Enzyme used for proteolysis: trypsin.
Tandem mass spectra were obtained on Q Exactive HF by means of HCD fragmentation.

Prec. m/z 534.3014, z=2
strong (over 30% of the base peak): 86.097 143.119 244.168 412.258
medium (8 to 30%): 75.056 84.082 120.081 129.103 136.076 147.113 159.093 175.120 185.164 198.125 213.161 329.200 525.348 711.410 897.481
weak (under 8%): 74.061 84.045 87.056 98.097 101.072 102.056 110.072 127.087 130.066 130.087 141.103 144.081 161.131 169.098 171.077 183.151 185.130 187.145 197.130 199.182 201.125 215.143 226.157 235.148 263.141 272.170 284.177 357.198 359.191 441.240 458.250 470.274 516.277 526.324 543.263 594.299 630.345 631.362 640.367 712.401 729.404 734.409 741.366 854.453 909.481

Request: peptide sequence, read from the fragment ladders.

Precursor at m/z 534.3014 and 2+, hence neutral mass 1066.588 Da.

Beginning at water plus a proton (19.018), read the y ions from the C-terminus:
y1 147.113: +128.095 = K
y2 244.168: +97.055 = P
y4 412.258: +168.090 = a gap consistent with A + P
y5 525.348: +113.090 = L/I
y6 640.367: +115.019 = D
y7 711.410: +71.043 = A
y8 897.481: +186.071 = W
From the last y ion up to MH+: 170.11 = L/I with the terminal +57.02

Here is the b series, read from the N-terminus and starting from a proton (1.007):
b(n) 357.198: +356.191 = a gap, not read here
b(n) 543.263: +186.065 = a gap consistent with W, or A + D, or E + G

Sequence with mass gaps: (+57.02)-LWADL<168.090>PK. Any L could be I.

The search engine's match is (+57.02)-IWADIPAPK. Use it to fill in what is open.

Gap 168.090 -> PA (168.090)
The peptide's calculated mass is 1066.581 Da.

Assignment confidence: good
Peak assignments: a1 (143.119) | L/I immonium (86.097) | y2 (244.168) | y4 (412.258) | y7 (711.410) | y1-H2O (129.103) | a2 (329.200) | W immonium (159.093) | y8 (897.481) | y5 (525.348) | K-NH3 immonium (84.082) | y1 (147.113) | y6 (640.367) | b4 (543.263) | b2 (357.198) | y1-NH3 (130.087) | y2-H2O (226.157) | int. PA (169.098) | int. PA-CO (141.103)